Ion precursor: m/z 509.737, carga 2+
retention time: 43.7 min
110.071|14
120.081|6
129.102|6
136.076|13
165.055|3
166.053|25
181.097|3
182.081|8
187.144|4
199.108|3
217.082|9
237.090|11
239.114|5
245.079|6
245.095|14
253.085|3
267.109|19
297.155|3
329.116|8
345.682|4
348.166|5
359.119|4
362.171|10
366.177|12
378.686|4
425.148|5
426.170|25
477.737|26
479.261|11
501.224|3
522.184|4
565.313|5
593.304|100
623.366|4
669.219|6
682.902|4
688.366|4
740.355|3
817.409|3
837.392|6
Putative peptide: HEVLNPM[Oxidation]Y
ID confidence: confident
Mods: oxidation on M7 | Formula: C45H67N11O14S | Calculated monoisotopic mass: 1017.4590 Da | Share of listed intensity explained: 73% | Bonds covered: 6 of 7 | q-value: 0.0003 | Measured neutral mass: 1017.459 Da
Ion assignments: 593.304 is b5, 477.737 is parent-64^2+, 426.170 is y3, 267.109 is b2, 110.071 is immonium H, 245.095 is int(PM[Oxidation]), 136.076 is immonium Y, 366.177 is b3, 479.261 is b4, 362.171 is y3-64, 182.081 is y1, 329.116 is y2, 837.392 is b7, 348.166 is b3-18, 565.313 is a5, 239.114 is a2, 688.366 is y6-64, 345.682 is b6^2+, 501.224 is parent-17^2+, 817.409 is y7-64, 297.155 is b5^2+

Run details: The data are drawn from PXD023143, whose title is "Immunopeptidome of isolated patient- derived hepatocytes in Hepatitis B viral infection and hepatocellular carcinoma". Species sampled: Homo sapiens. The sample: extract: HLA-I bound peptides (immunoprecipitation). There was no protease digestion in this experiment. Note that the data were acquired on Orbitrap Fusion Lumos with HCD fragmentation.